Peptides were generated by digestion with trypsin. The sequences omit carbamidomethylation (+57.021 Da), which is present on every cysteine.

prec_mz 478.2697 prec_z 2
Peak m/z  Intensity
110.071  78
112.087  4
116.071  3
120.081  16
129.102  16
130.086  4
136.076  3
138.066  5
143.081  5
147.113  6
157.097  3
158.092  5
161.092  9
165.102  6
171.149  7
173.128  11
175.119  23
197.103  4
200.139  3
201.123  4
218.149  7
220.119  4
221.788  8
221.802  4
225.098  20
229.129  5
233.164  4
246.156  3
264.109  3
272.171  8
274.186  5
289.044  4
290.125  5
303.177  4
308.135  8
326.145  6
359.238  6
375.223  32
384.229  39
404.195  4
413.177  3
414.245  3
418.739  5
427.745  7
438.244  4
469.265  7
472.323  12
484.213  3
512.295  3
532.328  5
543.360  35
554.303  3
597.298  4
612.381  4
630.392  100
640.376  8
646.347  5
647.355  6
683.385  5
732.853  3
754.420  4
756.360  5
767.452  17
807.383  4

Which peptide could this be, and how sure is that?
TSHSAIIAR - 99%

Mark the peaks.
110.071  immonium H
112.087  immonium R-NH3
158.092  y1-NH3
161.092  a2
175.119  y1
197.103  int SH-CO
225.098  int SH
229.129  y2-NH3
246.156  y2
308.135  b3-H2O
326.145  b3
359.238  y3
375.223  y7-H2O(2+)
384.229  y7(2+)
413.177  b4
418.739  y8-H2O(2+)
427.745  y8(2+)
469.265  precursor-H2O(2+)
472.323  y4
484.213  b5
543.360  y5
597.298  b6
612.381  y6-H2O
630.392  y6
767.452  y7